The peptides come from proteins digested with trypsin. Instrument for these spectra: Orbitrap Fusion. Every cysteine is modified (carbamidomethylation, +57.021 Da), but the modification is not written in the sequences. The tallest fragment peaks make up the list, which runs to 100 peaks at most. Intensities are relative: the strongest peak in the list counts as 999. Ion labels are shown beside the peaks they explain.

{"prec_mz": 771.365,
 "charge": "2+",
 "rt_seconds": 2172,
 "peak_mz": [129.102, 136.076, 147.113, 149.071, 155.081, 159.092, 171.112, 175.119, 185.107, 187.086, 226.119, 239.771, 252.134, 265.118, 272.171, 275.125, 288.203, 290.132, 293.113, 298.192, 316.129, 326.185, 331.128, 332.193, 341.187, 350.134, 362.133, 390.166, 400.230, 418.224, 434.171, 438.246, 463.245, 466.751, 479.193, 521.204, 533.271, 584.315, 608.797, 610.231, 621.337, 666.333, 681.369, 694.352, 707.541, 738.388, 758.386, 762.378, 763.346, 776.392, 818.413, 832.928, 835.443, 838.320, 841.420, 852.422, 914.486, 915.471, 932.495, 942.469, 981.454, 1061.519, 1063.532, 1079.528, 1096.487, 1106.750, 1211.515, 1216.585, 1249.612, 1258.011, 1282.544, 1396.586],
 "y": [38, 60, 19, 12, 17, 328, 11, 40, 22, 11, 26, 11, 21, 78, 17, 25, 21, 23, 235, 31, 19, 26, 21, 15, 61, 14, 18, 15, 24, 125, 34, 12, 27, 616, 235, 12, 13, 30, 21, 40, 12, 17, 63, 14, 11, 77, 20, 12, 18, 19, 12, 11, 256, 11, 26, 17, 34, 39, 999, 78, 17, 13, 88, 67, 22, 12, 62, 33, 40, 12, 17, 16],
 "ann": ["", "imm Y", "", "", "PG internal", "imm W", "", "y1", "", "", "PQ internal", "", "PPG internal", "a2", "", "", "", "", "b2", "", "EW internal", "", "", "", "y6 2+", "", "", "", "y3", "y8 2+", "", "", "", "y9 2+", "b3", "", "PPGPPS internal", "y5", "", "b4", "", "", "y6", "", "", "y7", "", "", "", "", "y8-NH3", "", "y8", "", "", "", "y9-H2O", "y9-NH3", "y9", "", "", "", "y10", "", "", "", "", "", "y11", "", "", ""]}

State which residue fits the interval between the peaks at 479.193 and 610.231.
They sit 131.038 apart, and that matches methionine (M) (residue mass 131.040).

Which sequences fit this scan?
YEWMPPGPPSPQR
Confidence: 99%
Other possibilities: none found

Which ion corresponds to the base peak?
m/z 932.495 corresponds to y9, i.e. the last 9 residues (PPGPPSPQR), charge 1+.

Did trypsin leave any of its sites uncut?
Zero.